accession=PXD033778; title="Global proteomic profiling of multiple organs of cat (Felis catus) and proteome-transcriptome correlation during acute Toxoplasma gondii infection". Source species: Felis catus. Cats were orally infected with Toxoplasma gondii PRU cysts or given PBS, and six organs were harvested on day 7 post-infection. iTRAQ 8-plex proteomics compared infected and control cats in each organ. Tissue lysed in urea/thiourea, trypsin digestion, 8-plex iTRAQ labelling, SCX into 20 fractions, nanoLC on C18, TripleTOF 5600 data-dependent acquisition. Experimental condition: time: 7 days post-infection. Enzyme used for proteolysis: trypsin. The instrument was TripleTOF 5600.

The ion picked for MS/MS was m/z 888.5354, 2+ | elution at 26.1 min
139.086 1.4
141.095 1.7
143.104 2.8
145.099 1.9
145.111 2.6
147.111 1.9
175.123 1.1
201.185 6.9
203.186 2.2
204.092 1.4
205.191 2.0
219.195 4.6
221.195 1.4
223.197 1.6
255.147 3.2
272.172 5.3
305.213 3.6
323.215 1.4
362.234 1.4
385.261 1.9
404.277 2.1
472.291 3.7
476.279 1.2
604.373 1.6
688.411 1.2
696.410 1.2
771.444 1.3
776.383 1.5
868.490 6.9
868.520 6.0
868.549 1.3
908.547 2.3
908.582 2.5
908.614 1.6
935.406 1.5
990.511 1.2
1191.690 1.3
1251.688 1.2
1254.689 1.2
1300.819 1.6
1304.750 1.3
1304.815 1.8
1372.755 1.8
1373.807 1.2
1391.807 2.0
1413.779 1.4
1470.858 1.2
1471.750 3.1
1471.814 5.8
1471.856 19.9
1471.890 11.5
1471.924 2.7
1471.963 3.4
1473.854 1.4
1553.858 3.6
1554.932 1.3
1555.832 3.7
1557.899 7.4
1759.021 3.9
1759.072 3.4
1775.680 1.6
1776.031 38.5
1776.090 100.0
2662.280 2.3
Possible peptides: {"[iTRAQ8plex]-GNK[iTRAQ8plex]PWISLPR": "good, 90%"}
PTMs: an iTRAQ 8-plex tag on the N-terminus and an iTRAQ 8-plex tag on K3 | Precursor error: -5.9 ppm | Share of listed intensity explained: 13% | Cleavages seen: 8 of 9 | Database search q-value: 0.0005 | Order not fixed by the main ion series: P9-R10
Peaks accounted for:
y2-NH3: 255.147
y2: 272.172
cleaved tag: 305.213
b1: 362.234
y3: 385.261
y4: 472.291
b2: 476.279
b7^2: 696.410
y6: 771.444
y7: 868.490
b3: 908.582
b5: 1191.690
y8: 1300.819
b6: 1304.815
b7-H2O: 1373.807
b7: 1391.807